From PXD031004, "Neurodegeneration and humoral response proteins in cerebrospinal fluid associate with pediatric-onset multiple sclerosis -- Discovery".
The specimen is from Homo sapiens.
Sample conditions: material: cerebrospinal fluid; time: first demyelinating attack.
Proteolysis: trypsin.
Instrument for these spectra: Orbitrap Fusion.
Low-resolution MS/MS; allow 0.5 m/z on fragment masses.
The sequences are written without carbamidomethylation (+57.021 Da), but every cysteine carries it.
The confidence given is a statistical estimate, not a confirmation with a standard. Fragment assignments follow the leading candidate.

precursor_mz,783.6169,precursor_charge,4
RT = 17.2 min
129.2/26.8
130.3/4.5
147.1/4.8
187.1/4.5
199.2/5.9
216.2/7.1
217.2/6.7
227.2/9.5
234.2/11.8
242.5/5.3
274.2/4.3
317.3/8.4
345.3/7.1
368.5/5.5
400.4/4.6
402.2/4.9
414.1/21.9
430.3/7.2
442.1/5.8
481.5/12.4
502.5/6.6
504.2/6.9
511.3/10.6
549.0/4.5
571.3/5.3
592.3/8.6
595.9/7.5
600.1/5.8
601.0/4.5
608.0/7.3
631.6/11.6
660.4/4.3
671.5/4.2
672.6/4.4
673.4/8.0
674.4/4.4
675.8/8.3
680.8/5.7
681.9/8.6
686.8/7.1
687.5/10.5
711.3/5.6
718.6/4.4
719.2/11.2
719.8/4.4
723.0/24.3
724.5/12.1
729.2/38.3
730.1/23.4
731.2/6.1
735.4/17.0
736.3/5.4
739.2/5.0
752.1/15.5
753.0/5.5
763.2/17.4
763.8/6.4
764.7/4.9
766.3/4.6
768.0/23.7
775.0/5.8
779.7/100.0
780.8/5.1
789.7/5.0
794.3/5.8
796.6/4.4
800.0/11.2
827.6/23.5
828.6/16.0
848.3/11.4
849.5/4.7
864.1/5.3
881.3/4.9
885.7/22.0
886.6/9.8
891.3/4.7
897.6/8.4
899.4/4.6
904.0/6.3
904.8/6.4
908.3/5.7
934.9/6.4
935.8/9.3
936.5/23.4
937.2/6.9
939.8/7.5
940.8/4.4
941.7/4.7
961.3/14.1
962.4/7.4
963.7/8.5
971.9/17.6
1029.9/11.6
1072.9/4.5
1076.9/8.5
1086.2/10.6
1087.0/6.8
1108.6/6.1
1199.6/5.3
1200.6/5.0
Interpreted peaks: {"y(1) +K": 147.1, "y(2) +S": 234.2, "y(6)": 735.4, "y(8) +PE": 961.3, "y(8)++": 481.5, "y(16)++": 885.7, "y(17)++ +T": 935.8, "y(18)++ +A": 971.9, "b(6)": 660.4, "b(12)++": 631.6, "b(13)++ +T": 681.9, "b(15)++ +DG": 768.0, "b(20)++": 1029.9, "b(21)++ +L": 1086.2, "b(21)+++": 724.5, "y(1)-H2O": 129.2, "y(2)-H2O": 216.2, "b(2)-H2O": 227.2, "b(5)-H2O": 571.3, "y(6) isotope": 736.3, "y(8) isotope": 962.4}
Candidate: EDSKEAEKSGEATDGARPQALPEPM(+15.99)QESK (high)
Modified residues: oxidation on M25
Molecular formula: C127H207N37O53S
Error: +0.8 ppm
Share of listed intensity explained: 26%
Bond coverage: 10 of 28
Protein: Chromogranin-A (CHGA, P10645)
Position in protein: 134-162
Protein's organism: Homo sapiens
Residues the ladder does not order: E1-A6, E7-E11, D14-G15, A16-A20, P22-E23, P24-E27